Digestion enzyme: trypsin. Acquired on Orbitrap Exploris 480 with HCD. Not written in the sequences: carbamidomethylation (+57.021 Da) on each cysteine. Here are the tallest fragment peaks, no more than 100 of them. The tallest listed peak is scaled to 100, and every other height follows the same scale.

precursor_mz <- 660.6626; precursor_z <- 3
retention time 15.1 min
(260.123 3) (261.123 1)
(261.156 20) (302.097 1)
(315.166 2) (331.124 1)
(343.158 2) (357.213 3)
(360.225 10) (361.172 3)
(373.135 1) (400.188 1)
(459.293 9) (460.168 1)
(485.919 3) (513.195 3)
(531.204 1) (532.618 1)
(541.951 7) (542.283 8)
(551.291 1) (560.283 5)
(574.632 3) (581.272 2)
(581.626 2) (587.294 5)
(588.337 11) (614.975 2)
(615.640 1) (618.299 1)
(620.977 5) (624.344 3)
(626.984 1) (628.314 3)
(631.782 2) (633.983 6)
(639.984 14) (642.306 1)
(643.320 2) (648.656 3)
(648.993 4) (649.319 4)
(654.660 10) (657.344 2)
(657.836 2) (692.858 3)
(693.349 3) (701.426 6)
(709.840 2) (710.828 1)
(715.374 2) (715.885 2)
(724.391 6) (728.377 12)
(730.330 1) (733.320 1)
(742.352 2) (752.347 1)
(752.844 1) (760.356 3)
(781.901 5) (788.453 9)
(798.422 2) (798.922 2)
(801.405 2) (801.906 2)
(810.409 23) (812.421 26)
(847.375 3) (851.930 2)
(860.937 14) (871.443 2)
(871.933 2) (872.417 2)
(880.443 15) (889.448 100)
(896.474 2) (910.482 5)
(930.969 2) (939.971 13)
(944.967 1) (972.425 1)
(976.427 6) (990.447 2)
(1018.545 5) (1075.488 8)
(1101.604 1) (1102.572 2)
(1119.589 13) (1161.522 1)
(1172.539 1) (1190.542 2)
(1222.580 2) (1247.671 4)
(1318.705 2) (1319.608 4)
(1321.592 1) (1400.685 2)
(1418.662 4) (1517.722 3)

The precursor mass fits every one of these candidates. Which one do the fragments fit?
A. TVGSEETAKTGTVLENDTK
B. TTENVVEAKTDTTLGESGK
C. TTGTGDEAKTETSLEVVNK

Select C (TTGTGDEAKTETSLEVVNK).

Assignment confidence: very high
Marked peaks: b3+ (260.123) | y2+ (261.156) | internal GDE (302.097) | internal GTGD (331.124) | b4-H2O+ (343.158) | y3+ (360.225) | b4+ (361.172) | internal GDEA (373.135) | b5-H2O+ (400.188) | y4+ (459.293) | y10-H2O++ (551.291) | y5+ (588.337) | y11++ (624.344) | y18+++ (626.984) | b13-NH3++ (631.782) | precursor-H2O+++ (654.660) | y6+ (701.426) | y13-H2O++ (715.374) | y13++ (724.391) | b15-H2O++ (752.347) | b15-NH3++ (752.844) | y14++ (781.901) | y7+ (788.453) | y15-H2O++ (801.405) | y15-NH3++ (801.906) | y15++ (810.409) | y16-H2O++ (851.930) | y16++ (860.937) | y17-H2O++ (880.443) | y17++ (889.448) | y18-H2O++ (930.969) | y18++ (939.971) | y9+ (1018.545) | y10-NH3+ (1102.572) | y10+ (1119.589) | y11+ (1247.671)